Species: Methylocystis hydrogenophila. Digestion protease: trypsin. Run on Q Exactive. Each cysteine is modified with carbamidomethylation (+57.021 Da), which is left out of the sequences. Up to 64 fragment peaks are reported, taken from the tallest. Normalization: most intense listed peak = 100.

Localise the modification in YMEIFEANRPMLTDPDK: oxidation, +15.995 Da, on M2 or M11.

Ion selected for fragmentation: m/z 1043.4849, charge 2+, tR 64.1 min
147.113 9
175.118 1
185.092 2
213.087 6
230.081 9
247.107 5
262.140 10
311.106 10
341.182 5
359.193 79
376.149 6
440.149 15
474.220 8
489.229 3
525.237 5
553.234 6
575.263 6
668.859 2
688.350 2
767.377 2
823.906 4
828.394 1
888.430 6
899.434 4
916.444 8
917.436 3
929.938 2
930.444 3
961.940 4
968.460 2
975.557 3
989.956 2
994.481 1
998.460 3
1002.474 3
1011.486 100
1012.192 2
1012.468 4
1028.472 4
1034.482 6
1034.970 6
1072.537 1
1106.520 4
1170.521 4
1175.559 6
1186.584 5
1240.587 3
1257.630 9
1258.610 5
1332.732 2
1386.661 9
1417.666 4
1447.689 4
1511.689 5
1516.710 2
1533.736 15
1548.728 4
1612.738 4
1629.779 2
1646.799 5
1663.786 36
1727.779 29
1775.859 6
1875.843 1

Agreement with b2 at 311.106, b3 at 440.149 and y13 at 1533.736 is found for M2 but not for M11. The position is M2, as in YM[Oxidation]EIFEANRPMLTDPDK.

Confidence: 99%
Labelled peaks: 1011.486 precursor-CH4SO++, 359.193 y3, 1663.786 b14-CH4SO, 1727.779 b14, 1533.736 y13, 440.149 b3, 262.140 y2, 311.106 b2, 147.113 y1, 1386.661 y12, 1257.630 y11, 916.444 y8, 474.220 y4, 213.087 DP internal, 1775.859 y15, 1034.482 precursor-H2O++, 553.234 b4, 888.430 y15++, 575.263 y5, 376.149 b3-CH4SO, 1034.970 precursor-NH3++, 1646.799 y14, 525.237 a4, 341.182 y3-H2O, 1186.584 y10, 247.107 b2-CH4SO, 1511.689 b12, 1170.521 b9, 1106.520 b9-CH4SO, 823.906 y14++, 1612.738 b13, 961.940 y16++, 899.434 y8-NH3, 1240.587 y11-NH3, 185.092 DP-CO internal, 767.377 y13++, 1629.779 y14-NH3, 688.350 y6, 1516.710 y13-NH3, 1875.843 b16-CH4SO, 1072.537 y9